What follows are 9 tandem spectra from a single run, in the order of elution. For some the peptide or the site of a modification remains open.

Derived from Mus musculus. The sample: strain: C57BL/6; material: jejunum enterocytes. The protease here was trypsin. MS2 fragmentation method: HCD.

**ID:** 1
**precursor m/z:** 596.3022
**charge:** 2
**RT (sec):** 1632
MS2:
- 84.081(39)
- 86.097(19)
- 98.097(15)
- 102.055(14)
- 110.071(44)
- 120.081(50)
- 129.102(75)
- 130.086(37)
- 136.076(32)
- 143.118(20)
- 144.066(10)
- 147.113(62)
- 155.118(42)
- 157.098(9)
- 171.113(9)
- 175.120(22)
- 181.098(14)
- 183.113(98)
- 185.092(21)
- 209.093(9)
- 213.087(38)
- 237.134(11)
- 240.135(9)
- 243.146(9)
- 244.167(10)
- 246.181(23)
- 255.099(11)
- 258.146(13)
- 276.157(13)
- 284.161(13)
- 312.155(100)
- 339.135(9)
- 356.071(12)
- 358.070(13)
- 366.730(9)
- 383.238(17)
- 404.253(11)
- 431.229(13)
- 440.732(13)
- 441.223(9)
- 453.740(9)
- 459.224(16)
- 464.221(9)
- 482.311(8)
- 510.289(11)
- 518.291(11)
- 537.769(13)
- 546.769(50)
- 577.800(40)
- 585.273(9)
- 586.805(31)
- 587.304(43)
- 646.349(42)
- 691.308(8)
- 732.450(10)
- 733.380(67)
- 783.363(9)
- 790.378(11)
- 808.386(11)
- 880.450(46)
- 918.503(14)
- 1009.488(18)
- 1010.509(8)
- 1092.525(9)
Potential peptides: no reliable match

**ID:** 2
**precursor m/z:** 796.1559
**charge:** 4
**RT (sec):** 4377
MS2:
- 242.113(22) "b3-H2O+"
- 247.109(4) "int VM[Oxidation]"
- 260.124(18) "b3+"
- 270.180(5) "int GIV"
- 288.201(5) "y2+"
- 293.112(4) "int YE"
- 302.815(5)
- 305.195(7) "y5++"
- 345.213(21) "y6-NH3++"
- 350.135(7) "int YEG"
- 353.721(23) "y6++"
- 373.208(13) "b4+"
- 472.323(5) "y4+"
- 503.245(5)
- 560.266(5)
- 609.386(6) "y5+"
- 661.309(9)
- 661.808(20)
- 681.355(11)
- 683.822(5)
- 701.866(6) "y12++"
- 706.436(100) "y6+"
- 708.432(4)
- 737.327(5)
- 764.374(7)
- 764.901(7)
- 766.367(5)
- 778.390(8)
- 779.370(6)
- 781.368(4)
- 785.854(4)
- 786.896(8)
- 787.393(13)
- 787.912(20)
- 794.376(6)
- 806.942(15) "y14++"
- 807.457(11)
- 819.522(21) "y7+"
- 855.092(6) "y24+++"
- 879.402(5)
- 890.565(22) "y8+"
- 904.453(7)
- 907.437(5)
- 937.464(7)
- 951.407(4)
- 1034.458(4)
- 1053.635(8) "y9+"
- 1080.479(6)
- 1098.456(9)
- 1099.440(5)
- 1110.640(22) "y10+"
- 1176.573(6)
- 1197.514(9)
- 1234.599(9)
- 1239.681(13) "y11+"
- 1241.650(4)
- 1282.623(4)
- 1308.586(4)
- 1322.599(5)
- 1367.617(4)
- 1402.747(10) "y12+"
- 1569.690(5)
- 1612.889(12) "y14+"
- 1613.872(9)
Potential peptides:
1. TTGIVM[Oxidation]DS[Dehydrated]GDGVTHTVPIYEGYALPHAILR	10%
2. TTGIVM[Oxidation]D[Dehydrated]SGDGVTHTVPIYEGYALPHAILR	5%
3. TTGIVM[Oxidation]DSGD[Dehydrated]GVTHTVPIYEGYALPHAILR	5%
4. TTGIVM[Oxidation]DSGDGVTHT[Dehydrated]VPIYEGYALPHAILR	5%
5. something else	75%
These differ only in where the modification sits.

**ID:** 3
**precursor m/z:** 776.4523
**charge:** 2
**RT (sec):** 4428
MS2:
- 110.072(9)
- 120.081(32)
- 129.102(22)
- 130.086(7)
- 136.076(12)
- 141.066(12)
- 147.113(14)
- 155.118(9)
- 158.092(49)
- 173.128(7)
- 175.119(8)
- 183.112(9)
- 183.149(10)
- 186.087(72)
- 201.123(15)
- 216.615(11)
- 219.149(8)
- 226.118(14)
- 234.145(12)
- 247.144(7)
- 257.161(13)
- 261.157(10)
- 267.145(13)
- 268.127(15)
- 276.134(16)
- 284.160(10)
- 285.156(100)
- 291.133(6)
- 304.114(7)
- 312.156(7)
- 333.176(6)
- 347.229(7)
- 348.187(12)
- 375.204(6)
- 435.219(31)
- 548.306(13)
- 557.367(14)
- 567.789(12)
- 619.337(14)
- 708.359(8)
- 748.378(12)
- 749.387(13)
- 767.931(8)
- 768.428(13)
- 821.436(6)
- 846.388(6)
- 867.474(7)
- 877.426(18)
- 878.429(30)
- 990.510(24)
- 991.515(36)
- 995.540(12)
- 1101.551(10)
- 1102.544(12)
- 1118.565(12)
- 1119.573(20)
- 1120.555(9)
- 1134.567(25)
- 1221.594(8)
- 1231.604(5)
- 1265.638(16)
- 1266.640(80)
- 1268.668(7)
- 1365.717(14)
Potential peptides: no confident match

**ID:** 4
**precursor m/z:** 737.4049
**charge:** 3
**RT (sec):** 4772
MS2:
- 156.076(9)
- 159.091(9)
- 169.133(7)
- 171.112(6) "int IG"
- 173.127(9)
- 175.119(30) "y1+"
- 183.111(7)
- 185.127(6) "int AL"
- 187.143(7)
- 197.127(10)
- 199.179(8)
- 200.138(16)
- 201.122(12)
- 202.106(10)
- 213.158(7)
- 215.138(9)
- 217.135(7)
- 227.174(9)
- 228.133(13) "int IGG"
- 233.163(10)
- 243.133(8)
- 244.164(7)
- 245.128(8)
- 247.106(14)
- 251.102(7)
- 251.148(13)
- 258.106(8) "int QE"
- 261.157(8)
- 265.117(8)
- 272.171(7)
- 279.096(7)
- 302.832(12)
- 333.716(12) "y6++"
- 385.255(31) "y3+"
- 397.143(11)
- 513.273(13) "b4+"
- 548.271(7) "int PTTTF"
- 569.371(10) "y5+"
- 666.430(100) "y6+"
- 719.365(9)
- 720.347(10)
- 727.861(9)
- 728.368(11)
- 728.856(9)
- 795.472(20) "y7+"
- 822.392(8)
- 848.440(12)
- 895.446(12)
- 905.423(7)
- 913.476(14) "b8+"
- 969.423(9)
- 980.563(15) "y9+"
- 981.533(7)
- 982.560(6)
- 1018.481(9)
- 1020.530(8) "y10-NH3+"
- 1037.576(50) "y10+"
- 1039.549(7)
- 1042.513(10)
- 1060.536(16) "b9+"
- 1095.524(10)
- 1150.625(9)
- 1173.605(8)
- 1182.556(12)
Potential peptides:
1. VFH[Oxidation]LPTTTFIGGQEPALPLR	70%
2. something else	30%

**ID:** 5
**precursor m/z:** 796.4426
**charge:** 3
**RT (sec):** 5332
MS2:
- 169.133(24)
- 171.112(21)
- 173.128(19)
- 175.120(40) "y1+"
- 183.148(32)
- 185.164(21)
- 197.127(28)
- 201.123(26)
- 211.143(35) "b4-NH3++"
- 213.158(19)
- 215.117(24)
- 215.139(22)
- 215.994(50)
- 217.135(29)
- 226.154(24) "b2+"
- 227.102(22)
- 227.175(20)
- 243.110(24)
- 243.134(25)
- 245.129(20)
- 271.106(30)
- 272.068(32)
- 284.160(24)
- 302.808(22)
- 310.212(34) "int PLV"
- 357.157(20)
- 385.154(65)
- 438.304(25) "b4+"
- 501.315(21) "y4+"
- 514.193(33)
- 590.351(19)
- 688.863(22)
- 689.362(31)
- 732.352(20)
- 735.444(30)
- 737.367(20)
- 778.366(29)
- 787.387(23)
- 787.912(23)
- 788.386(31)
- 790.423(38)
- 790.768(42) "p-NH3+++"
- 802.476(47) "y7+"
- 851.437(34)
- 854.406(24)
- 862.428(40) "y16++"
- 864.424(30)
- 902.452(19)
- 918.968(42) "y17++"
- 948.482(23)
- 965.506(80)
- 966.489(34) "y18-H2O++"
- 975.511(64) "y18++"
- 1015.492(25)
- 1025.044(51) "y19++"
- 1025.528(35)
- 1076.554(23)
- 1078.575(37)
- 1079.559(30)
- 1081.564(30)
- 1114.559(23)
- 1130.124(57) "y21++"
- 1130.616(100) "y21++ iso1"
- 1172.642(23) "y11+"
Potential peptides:
1. KPLVIIAEDVDGEALSTLVLNR with a sodium ion in place of a proton (+21.982 Da) (unlocalised)	40%
2. something else	60%

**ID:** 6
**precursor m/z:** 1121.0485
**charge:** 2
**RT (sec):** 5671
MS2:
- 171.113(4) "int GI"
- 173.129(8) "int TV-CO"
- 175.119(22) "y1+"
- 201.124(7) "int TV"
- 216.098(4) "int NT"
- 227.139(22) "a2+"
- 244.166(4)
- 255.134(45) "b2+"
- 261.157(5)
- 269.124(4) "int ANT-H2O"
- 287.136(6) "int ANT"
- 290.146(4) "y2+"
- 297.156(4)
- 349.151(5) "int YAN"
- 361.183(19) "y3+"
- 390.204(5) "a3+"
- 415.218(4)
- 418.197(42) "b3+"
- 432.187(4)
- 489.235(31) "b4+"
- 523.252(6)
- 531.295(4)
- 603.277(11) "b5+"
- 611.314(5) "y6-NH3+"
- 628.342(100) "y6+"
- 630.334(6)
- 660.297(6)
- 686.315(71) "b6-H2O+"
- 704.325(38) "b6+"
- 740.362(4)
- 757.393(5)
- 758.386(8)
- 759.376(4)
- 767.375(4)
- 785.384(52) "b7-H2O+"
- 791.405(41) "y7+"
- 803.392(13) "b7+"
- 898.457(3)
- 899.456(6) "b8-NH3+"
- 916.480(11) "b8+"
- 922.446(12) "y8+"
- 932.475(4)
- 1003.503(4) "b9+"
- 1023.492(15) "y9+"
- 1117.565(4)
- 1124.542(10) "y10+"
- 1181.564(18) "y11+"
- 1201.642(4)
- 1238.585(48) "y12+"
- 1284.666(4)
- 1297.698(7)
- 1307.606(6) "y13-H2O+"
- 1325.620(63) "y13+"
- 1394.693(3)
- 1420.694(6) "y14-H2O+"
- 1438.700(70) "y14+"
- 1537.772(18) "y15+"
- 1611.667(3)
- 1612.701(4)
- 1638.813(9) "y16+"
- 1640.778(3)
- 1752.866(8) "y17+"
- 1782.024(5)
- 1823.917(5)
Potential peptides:
1. [Delta:H(2)C(2)]-DLYANTVLSGGTTMYPGIADR	45%
2. [Delta:H(2)C(2)]-DLYANTVLSGGTTMYPGLADR	45%
These differ only by I and L, which have the same mass.

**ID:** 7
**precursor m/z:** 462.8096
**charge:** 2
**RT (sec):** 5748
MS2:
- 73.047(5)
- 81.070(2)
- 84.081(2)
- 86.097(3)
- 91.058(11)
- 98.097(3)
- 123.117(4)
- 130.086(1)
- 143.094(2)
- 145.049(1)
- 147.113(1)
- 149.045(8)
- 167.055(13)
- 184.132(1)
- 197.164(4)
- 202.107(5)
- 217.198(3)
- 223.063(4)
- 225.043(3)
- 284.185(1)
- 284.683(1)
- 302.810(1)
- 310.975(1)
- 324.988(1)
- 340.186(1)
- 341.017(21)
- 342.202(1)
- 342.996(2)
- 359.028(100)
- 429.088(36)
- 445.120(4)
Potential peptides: no reliable match

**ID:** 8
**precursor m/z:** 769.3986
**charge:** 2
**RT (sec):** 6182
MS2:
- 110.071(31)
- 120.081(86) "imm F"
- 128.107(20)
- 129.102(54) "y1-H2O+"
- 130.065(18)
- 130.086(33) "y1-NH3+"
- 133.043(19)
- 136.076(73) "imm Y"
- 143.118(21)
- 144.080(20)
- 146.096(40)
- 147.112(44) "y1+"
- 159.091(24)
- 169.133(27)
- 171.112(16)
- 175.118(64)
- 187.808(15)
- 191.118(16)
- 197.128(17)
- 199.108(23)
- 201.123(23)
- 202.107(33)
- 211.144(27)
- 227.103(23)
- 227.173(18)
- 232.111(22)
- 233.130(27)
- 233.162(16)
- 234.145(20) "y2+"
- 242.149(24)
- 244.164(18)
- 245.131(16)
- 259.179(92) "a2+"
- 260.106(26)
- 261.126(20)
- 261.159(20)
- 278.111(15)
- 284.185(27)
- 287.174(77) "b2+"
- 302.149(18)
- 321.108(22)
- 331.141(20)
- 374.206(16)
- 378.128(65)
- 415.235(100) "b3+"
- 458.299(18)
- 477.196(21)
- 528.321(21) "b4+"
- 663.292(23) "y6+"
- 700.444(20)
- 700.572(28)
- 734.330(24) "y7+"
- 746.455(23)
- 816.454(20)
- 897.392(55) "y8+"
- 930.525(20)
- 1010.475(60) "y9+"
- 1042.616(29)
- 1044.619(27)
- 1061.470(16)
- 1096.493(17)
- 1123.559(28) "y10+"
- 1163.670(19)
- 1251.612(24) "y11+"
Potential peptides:
1. [Delta:H(2)C(2)]-IFQILYANEGESK	85%
2. something else	15%
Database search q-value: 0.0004; Order not fixed by the main ion series: I1-F2, N8-E11

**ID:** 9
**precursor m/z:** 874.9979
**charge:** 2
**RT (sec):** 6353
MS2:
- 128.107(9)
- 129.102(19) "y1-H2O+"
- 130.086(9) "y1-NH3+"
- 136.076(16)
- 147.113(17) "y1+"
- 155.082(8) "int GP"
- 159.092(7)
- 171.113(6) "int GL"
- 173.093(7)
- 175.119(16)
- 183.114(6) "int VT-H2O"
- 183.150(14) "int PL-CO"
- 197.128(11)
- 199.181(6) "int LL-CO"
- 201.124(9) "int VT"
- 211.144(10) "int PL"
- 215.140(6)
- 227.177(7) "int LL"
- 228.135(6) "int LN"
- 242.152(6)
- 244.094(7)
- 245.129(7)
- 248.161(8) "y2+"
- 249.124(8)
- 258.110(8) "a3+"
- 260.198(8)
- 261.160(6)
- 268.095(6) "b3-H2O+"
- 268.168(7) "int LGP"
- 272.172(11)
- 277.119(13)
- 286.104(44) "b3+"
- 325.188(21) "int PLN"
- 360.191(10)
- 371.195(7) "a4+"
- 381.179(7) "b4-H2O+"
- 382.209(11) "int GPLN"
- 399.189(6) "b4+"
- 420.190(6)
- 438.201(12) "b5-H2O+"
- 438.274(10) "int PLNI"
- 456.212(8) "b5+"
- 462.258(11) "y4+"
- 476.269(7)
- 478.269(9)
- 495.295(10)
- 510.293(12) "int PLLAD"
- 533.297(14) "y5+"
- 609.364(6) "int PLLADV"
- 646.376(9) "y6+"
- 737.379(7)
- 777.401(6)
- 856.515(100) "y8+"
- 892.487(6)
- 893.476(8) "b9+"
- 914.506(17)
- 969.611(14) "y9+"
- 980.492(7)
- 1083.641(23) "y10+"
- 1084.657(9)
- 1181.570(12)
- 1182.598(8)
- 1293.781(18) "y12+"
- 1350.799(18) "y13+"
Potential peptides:
1. [Acetyl]-EGGLGPLNIPLLADVTK	70%
2. something else	30%